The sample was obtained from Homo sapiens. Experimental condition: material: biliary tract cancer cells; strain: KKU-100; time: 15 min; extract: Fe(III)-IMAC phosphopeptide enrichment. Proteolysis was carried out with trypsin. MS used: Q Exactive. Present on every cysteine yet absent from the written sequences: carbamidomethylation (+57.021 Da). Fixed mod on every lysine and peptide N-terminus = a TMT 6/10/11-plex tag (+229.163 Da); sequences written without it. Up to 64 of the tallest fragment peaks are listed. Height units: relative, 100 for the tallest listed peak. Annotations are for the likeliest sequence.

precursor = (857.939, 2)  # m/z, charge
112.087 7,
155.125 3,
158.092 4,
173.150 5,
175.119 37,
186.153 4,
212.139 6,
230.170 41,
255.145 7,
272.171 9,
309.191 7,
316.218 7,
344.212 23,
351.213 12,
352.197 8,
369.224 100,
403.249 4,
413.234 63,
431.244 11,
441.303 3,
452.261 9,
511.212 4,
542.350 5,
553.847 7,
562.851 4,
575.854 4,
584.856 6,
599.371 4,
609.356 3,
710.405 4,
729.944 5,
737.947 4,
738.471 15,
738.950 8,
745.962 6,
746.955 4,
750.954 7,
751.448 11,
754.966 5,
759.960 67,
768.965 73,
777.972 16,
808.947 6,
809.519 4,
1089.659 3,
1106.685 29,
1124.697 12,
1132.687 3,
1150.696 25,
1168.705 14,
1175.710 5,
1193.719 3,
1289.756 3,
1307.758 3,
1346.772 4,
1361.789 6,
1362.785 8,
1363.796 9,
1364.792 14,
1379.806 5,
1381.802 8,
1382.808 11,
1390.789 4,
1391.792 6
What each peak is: y(1) = 175.119, y(2) = 272.171, y(3) = 369.224, b(1) = 344.212, b(2) = 511.212, y(1)-17 = 158.092, y(2)-17 = 255.145, y(3)-18 = 351.213, y(3)-17 = 352.197, y(4)-98 = 452.261, y(5)-98 = 809.519, y(8)-98 = 1106.685, y(8)-98^2+ = 553.847, b(2)-98 = 413.234, b(4)-98 = 609.356, b(5)-98 = 710.405, a(1) = 316.218, prec-98^2+ = 808.947, imm. R-17 = 112.087, whole tag = 230.170
Ranking:
1) NS[+79.9663]PVTKT[+79.9663]PPR (firm)
Mods: phosphorylation on S2 and phosphorylation on T7 | Elemental formula: C63[13C]8H123N17[15N]2O25P2 | Monoisotopic mass: 1713.8622 Da | Explained intensity: 47% | Backbone bonds with an ion: 5 of 9 | Organism: Homo sapiens | Residues the ladder does not order: P3-T7